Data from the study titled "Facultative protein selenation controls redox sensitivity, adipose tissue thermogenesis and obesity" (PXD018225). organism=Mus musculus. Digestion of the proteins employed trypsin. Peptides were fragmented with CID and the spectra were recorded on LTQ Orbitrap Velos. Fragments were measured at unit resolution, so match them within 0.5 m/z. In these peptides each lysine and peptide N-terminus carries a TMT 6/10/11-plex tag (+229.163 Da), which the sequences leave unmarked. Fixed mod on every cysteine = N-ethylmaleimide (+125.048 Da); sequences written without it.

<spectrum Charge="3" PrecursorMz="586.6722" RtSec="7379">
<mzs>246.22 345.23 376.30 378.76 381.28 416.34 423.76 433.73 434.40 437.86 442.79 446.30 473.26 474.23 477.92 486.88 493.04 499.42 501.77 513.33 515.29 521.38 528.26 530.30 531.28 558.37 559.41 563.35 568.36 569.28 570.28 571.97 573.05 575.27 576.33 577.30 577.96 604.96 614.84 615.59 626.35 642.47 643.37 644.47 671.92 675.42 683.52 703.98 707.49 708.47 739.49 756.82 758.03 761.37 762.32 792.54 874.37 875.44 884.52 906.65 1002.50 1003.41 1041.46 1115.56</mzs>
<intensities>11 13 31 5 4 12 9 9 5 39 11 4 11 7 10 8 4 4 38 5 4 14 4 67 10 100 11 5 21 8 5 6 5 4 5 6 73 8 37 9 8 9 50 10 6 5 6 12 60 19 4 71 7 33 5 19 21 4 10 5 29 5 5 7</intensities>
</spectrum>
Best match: VCFGIQLLNAVAR [almost certain, 99%]
Formula: C77[13C]4H133N20[15N]O20S
Precursor mass error: +4.9 ppm
Bonds covered: 9 of 12
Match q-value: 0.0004
Residues whose order the peaks leave open: V1-G4
Interpreted peaks:
y2: 246.22
y3: 345.23
y7(2+): 378.76
y4: 416.34
b5(2+): 437.86
y8(2+): 442.79
y9(2+): 499.42
b6(2+): 501.77
y5-NH3: 513.33
y5: 530.30
y5 isotope: 531.28
b7(2+): 558.37
b8(2+): 614.84
y6-NH3: 626.35
y6: 643.37
y6 isotope: 644.47
b9(2+): 671.92
b10(2+): 707.49
b11(2+): 756.82
b4: 761.37
b4 isotope: 762.32
b12(2+): 792.54
b5: 874.37
b5 isotope: 875.44
y8: 884.52
b6: 1002.50
b6 isotope: 1003.41
b7: 1115.56